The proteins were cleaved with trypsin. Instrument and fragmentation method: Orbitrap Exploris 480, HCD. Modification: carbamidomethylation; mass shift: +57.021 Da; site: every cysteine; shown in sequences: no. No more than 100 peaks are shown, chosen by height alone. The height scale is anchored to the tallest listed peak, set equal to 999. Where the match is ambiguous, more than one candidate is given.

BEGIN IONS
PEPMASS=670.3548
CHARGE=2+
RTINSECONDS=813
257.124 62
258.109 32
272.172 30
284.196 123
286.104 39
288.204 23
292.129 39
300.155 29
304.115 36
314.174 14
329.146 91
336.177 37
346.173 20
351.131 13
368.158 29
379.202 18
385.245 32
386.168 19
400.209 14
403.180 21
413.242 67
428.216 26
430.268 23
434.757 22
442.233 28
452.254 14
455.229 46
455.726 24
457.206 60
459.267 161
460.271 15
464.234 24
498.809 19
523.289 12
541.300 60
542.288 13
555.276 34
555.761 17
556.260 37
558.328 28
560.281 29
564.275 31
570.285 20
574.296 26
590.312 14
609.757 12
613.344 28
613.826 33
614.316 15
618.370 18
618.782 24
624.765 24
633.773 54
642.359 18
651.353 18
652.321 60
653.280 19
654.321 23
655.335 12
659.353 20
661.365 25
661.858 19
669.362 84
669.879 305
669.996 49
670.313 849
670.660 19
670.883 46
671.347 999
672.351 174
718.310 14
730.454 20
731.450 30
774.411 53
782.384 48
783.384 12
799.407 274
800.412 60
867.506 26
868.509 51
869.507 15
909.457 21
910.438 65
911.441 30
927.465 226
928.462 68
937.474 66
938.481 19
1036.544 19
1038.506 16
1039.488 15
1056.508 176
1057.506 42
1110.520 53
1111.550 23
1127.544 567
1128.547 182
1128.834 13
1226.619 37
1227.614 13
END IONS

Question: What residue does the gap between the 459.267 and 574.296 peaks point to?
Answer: Taking the difference yields 115.029, in agreement with aspartate (D), residue mass 115.027.

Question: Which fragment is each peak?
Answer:
288.20 y2 +LR
459.27 y4 +GN
574.30 y5 +D
336.18 y6 2+ +P
799.41 y7 +Q
400.21 y7 2+
927.47 y8 +Q
464.23 y8 2+
1056.51 y9 +E
1127.54 y10 +A
564.28 y10 2+
1226.62 y11 +V
284.20 b3 +IVA
413.24 b4 +E
541.30 b5 +Q
654.32 y6-NH3
782.38 y7-NH3
909.46 y8-H2O
910.44 y8-NH3
455.23 y8-H2O 2+
1038.51 y9-H2O
1039.49 y9-NH3
1110.52 y10-NH3
555.28 y10-H2O 2+
555.76 y10-NH3 2+
523.29 b5-H2O
651.35 b6-H2O
652.32 b6-NH3
385.25 a4
257.12 int(QQ)
258.11 int(EQ)
300.16 int(VAE)
329.15 int(AEQ)
368.16 int(EQQ-H2O)
386.17 int(EQQ)
428.22 int(VAEQ)
457.21 int(AEQQ)
460.27 y4 13C
783.38 y7-NH3 13C
800.41 y7 13C
911.44 y8-NH3 13C
928.46 y8 13C
1057.51 y9 13C
1128.55 y10 13C
1227.61 y11 13C

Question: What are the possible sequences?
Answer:
* IVAEQQPDGNLR (99%)

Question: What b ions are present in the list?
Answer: b3, b4 and b5.

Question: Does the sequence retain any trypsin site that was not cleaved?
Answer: None.

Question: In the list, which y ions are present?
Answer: y2, y4, y5, y6, y7, y8, y9, y10 and y11.